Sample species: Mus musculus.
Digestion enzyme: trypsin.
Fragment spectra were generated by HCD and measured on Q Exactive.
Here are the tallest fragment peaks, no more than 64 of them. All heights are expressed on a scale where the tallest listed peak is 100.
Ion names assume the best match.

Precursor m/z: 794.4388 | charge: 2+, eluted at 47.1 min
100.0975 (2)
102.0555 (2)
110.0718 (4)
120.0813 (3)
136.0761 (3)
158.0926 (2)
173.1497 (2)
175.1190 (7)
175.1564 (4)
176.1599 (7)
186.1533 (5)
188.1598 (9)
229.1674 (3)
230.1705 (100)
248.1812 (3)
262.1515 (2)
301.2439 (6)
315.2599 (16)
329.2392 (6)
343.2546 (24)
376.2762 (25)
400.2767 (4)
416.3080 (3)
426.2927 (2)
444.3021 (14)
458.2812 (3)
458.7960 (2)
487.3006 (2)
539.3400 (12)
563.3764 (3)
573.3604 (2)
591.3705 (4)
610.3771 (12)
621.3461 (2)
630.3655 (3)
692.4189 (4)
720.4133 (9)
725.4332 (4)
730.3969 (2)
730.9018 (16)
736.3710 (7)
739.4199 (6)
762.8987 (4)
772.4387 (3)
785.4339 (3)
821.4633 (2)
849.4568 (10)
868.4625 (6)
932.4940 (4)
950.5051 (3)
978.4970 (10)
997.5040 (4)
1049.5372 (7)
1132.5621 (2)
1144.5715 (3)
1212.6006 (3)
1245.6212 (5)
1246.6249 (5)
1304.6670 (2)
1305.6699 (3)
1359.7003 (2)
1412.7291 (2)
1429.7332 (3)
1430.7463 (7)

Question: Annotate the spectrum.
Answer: 376.2762 y(1) | 539.3400 y(2) | 610.3771 y(3) | 739.4199 y(4) | 868.4625 y(5) | 997.5040 y(6) | 1144.5715 y(7) | 1245.6212 y(8) | 343.2546 b(1) | 444.3021 b(2) | 591.3705 b(3) | 720.4133 b(4) | 849.4568 b(5) | 978.4970 b(6) | 1049.5372 b(7) | 1212.6006 b(8) | 426.2927 b(2)-H2O | 573.3604 b(3)-H2O | 315.2599 a(1) | 416.3080 a(2) | 563.3764 a(3) | 692.4189 a(4) | 821.4633 a(5) | 950.5051 a(6) | 785.4339 precursor-H2O²⁺ | 102.0555 immonium E | 120.0813 immonium F | 136.0761 immonium Y | 230.1705 intact tag | 1246.6249 y(8) M+1

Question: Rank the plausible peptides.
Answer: [+229.1629]-LTFEEEAYK[+229.1629]
Estimated confidence: 99%

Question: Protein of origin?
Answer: Protein HTATIP2 (Htatip2, Q9Z2G9), residues 55 to 63.

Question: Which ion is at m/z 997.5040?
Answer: m/z: 997.5040 | Ion: y(6) | Description: the last 6 residues (EEEAYK), charge 1+

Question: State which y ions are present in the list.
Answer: y1, y2, y3, y4, y5, y6, y7 and y8.

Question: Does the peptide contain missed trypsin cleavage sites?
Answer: No missed cleavages.